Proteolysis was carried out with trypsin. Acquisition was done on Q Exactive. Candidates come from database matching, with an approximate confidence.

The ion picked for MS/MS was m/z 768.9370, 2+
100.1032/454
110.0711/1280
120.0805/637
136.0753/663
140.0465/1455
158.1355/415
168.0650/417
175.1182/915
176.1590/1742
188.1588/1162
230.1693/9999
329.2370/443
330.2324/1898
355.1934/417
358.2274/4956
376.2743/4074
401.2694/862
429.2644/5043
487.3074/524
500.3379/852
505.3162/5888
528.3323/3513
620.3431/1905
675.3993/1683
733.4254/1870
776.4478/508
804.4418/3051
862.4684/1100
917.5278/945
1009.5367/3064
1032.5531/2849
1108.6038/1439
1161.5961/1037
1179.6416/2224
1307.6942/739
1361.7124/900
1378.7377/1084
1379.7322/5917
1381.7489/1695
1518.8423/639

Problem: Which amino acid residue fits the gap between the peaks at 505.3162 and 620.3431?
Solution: Spacing 115.0269 -> aspartate (D), residue mass 115.0269.

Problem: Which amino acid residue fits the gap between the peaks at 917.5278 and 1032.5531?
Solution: Delta = 115.0253; match: aspartate (D) (residue mass 115.0269).

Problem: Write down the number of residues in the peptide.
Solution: Residues: 9.

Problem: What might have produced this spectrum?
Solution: [TMT6plex]-QAVFELDEK[TMT6plex] [99%]

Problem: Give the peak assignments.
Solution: 120.08 = immonium F, 230.17 = cleaved tag, 330.23 = a1, 358.23 = b1, 376.27 = y1, 401.27 = a2, 429.26 = b2, 487.31 = y2-H2O, 500.34 = a3, 505.32 = y2, 528.33 = b3, 620.34 = y3, 675.40 = b4, 733.43 = y4, 776.45 = a5, 804.44 = b5, 862.47 = y5, 917.53 = b6, 1009.54 = y6, 1032.55 = b7, 1108.60 = y7, 1161.60 = b8, 1179.64 = y8

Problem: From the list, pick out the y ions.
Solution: y1, y2, y3, y4, y5, y6, y7 and y8.

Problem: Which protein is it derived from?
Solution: Proteasome activator complex subunit 3 (NEMVEDRAFT_v1g180943, A7RQX5), residues 179 to 187.

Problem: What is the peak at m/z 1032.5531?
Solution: m/z 1032.5531: b7, the first 7 residues (QAVFELD), charge 1+.

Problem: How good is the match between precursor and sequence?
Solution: The calculated m/z equals 768.9373; accordingly, the error equals -0.4 ppm.